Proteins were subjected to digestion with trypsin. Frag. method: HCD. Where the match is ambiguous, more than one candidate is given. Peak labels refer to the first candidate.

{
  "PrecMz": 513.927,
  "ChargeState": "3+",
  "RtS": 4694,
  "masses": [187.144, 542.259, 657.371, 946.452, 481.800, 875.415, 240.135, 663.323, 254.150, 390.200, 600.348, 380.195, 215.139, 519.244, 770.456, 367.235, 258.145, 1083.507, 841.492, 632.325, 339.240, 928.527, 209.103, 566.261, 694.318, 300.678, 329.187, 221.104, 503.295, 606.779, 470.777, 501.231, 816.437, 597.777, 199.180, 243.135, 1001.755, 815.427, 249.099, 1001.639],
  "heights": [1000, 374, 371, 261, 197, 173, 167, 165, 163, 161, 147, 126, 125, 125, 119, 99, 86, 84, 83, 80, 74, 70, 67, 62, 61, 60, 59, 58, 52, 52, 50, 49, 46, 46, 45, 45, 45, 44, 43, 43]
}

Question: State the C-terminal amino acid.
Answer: The residue is lysine (K).

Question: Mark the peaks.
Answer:
y4+	390.200
y5+	519.244
y6+	632.325
y8+	875.415
y9+	946.452
y10+	1083.507
y10++	542.259
y11++	606.779
y12++	663.323
b2+	215.139
y2-H2O+	258.145
y5-H2O+	501.231
y11-H2O++	597.777
a2+	187.144
internal HA	209.103
internal LE	243.135
internal LEH	380.195

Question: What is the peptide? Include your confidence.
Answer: TILEHADQIEGGEK (confidence 99%)
Probable co-eluting peptide: VSALGPGGLTR (2+), giving y5+ 503.295, y6+ 600.348, y7+ 657.371, y8+ 770.456, y9+ 841.492, y10+ 928.527